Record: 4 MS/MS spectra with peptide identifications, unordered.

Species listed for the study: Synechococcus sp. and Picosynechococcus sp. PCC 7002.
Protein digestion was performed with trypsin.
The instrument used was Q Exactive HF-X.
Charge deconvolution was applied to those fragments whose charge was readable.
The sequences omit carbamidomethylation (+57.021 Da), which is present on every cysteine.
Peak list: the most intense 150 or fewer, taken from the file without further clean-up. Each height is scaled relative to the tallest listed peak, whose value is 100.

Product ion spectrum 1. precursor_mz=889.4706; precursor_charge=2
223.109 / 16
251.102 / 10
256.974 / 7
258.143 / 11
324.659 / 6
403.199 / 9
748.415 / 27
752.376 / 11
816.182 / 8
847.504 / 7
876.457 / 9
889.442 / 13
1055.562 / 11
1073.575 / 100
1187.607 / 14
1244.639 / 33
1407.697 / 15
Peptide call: IGISYGNPEVTTGGTALK
Probability: 0.90
Modifications: none
Matched intensity: 72%
Fragment annotation:
y8	748.415
y11	1073.575
y12	1187.607
y13	1244.639
y14	1407.697
y11-H2O	1055.562
SY internal	251.102
GIS internal	258.143

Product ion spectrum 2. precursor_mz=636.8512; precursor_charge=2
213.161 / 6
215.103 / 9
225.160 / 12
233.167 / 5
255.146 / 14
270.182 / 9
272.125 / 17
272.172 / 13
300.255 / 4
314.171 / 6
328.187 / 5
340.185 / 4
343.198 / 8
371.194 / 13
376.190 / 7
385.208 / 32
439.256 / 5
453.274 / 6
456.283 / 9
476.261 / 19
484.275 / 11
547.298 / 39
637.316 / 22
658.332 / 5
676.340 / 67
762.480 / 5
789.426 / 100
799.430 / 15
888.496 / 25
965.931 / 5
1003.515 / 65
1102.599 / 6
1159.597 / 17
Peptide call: LGVDVIEAGFPR
Probability: 0.99
Modifications: none
Matched intensity: 83%
Fragment annotation:
y2	272.172
y4	476.261
y5	547.298
y6	676.340
y7	789.426
y8	888.496
y9	1003.515
y10	1102.599
y11	1159.597
b3	270.182
b4	385.208
b5	484.275
y2-NH3	255.146
y6-H2O	658.332
a5	456.283
VI internal	213.161
VD internal	215.103
GVD internal	272.125
VDV internal	314.171
DVI internal	328.187
GVDV internal	371.194

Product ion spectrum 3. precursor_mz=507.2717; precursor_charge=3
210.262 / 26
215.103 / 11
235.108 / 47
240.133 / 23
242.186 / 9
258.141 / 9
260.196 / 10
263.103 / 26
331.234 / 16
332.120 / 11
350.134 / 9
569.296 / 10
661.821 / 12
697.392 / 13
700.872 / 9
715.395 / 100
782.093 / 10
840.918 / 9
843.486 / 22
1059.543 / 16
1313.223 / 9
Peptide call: VVDFSEKPTGEALK
Probability: 0.90
Modifications: none
Matched intensity: 46%
Fragment annotation:
y2	260.196
y3	331.234
y7	715.395
y8	843.486
y2-H2O	242.186
y7-H2O	697.392
DFS internal	350.134
PTGEAL internal	569.296

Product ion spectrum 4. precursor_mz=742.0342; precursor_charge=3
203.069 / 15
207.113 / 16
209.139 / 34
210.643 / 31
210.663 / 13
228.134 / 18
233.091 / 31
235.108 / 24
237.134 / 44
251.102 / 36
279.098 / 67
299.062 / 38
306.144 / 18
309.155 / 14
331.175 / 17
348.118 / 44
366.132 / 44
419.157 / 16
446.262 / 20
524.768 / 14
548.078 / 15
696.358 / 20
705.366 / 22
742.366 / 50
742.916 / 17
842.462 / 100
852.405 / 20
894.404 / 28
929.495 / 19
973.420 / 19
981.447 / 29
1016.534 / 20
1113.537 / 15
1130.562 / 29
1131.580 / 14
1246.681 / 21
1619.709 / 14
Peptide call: SNHGPLVM[+15.9949]EINSSPGLEGIEK
Probability: 0.90
Modifications: oxidation on M8
Matched intensity: 27%
Fragment annotation:
y4	446.262
y8	842.462
y9	929.495
y10	1016.534
y11	1130.562
b7	705.366
b8	852.405
b9	981.447
y11-NH3	1113.537